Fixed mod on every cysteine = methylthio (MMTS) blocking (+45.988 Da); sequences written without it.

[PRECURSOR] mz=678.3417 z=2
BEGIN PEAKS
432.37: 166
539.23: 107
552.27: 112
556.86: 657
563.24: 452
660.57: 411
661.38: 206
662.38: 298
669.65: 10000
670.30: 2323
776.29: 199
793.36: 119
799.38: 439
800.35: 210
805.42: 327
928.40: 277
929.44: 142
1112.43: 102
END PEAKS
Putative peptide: QDALEHVMAVSR
Est. probability: 99%
Other candidates: -
Chemical formula: C56H94N18O19S
Calculated monoisotopic mass: 1354.6663 Da
Precursor error: +1.9 ppm
Cleavages seen: 5 of 11
Taxon: Bemisia tabaci
Precursor neutral mass: 1354.669 Da
Order not fixed by the main ion series: Q1-D2, A3-L4, M8-R12
Identified fragments:
b5-H2O 539.23
y10²⁺ 556.86
y5 563.24
y6 662.38
parent-H2O²⁺ 669.65
parent-NH3²⁺ 670.30
b7-NH3 776.29
b7 793.36
y7 799.38
y7 isotope 800.35
y8 928.40
y8 isotope 929.44

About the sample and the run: Sample source (organism): Bemisia tabaci. Sample conditions: material: whole adult insects; medium: cotton seedlings. For digestion, trypsin was used. Data were collected on LTQ Orbitrap Velos. Fragments were measured at unit resolution, so match them within 0.5 m/z.